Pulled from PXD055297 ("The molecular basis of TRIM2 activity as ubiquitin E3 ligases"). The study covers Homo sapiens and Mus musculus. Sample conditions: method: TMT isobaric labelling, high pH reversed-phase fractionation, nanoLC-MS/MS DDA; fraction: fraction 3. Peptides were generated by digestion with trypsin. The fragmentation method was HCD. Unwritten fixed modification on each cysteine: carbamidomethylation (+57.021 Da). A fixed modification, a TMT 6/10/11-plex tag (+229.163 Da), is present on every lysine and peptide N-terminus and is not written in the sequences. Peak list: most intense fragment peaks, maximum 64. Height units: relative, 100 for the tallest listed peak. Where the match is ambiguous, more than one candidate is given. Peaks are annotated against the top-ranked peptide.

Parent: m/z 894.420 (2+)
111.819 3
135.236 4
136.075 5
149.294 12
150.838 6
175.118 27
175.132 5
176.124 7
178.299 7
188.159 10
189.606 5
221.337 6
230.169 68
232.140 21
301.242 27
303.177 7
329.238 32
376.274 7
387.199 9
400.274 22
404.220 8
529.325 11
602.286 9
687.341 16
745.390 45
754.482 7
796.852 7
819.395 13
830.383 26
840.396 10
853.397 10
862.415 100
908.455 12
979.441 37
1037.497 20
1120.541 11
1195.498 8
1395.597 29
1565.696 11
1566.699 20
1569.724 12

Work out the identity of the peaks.
136.08 [Imm-Y], 175.12 [y1], 230.17 [whole tag], 301.24 [a1], 303.18 [y2], 329.24 [b1], 387.20 [y3-NH3], 400.27 [b2], 404.22 [y3], 687.34 [y6-CH4SO], 745.39 [b5], 862.42 [precursor-CH4SO^2], 908.46 [b6], 979.44 [y8-CH4SO], 1037.50 [b7], 1395.60 [y12-CH4SO]

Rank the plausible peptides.
* VAETDYEM[Oxidation]AETQR (99%)

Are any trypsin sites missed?
No missed cleavages.

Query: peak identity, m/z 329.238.
Identity of m/z 329.238: b1 - the first residue (V), charge 1+.

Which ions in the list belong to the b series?
b1, b2, b5, b6 and b7.